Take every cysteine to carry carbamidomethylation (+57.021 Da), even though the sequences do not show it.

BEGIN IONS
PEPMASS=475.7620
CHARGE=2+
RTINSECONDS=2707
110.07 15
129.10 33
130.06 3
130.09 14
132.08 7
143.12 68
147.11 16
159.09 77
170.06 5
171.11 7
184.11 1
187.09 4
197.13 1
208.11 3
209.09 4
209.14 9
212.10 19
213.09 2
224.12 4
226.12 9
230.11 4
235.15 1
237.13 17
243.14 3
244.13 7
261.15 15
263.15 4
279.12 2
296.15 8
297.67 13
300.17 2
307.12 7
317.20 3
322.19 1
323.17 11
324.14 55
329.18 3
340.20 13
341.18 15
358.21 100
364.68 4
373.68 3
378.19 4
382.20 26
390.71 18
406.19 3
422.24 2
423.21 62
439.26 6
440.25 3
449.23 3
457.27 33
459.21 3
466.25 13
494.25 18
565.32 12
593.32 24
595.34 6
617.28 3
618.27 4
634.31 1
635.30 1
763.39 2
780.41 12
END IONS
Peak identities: 147.11 y1+; 261.15 y2+; 358.21 y3+; 457.27 y4+; 297.67 y5++; 780.41 y6+; 390.71 y6++; 171.11 b2+; 494.25 b4+; 593.32 b5+; 129.10 y1-H2O+; 130.09 y1-NH3+; 243.14 y2-H2O+; 244.13 y2-NH3+; 340.20 y3-H2O+; 341.18 y3-NH3+; 439.26 y4-H2O+; 440.25 y4-NH3+; 763.39 y6-NH3+; 382.20 y6-NH3++; 143.12 a2+; 466.25 a4+; 565.32 a5+; 184.11 PN-CO internal; 197.13 VP internal; 209.14 HV-CO internal; 212.10 PN internal; 237.13 HV internal; 296.15 WH-CO internal; 300.17 IW internal; 324.14 WH internal; 423.21 WHV internal; 110.07 H immonium; 159.09 W immonium
ID: GIWHVPNK, 99%
Chemical formula: C45H67N13O10 | Calculated mass: 949.5134 Da | Error: -4.1 ppm | Residues the ladder does not order: G1-I2

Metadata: The sample was sourced from Homo sapiens. These are HCD spectra.